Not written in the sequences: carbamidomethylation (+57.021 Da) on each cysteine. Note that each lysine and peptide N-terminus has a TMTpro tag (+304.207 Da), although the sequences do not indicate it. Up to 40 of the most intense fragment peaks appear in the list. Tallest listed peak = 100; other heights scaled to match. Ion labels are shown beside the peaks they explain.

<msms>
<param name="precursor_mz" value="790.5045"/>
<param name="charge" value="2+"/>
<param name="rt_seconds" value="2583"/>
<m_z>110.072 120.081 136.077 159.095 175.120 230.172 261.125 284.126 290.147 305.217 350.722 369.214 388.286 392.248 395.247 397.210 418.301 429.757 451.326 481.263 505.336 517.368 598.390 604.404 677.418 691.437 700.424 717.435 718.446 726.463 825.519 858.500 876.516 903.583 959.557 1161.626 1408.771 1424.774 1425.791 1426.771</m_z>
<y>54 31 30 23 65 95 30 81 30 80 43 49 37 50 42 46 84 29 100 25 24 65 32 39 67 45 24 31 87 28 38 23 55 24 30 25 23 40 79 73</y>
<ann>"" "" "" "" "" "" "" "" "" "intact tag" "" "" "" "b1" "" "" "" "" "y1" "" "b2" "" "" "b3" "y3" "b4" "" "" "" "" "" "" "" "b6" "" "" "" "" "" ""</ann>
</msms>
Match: SLVSVLPEK - almost certain, 99%
Mass error: +6.5 ppm
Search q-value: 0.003
Neutral mass: 1578.994 Da
Order not shown by the fragments: V5-L6, P7-E8

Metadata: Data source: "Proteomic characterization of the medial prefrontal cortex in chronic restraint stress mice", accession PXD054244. Sample source (organism): Mus musculus. Conditions of this sample: material: medial prefrontal cortex. Enzymatic digestion was performed using trypsin. Which instrument? Orbitrap Fusion Lumos.